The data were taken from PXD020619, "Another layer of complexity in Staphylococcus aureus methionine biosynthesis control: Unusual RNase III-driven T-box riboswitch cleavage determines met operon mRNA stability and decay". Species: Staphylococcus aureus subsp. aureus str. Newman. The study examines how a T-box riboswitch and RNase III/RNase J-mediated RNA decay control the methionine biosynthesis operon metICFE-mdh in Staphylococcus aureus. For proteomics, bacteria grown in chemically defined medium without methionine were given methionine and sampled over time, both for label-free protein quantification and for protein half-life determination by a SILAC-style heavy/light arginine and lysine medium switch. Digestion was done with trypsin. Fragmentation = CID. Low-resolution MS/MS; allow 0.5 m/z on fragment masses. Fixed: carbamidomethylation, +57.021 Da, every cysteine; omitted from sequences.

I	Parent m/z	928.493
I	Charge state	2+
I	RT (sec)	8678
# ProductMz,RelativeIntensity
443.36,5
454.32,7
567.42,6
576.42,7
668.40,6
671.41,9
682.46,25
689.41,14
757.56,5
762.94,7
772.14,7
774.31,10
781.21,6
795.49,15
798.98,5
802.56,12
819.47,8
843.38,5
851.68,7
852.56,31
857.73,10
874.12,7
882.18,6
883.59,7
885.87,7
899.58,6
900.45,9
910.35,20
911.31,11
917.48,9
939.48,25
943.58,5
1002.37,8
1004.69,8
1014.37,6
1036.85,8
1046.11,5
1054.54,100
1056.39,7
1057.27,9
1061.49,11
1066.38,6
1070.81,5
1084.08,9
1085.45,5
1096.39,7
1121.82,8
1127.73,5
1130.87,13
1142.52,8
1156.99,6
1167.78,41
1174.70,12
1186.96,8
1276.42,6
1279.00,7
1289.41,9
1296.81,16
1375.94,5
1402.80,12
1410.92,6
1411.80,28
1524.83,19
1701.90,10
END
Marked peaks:
454.32,y4
567.42,y5 +I
682.46,y6 +D
795.49,y7 +L
852.56,y8 +G
939.48,y9 +S
1054.54,y10 +D
1167.78,y11 +I
1296.81,y12 +E
1411.80,y13 +D
1524.83,y14 +L
762.94,y14^2
819.47,y15^2 +I
689.41,b6
802.56,b7 +I
917.48,b8 +D
1004.69,b9 +S
1061.49,b10 +G
1174.70,b11 +L
1402.80,b13 +DI
1701.90,b16 +DAL
671.41,b6-H2O
899.58,b8-H2O
Best match: FAILDEIDSGLDIDALK[Label:13C(6)15N(2)]
Probability correct: 99%
Lower-ranked matches: none
Protein: FeS assembly ATPase SufC (sufC, A0A0H3K7Q2)
Position in protein: 167-183
Neutral mass: 1854.971 Da
Order taken from the database: F1-A2, D14-L16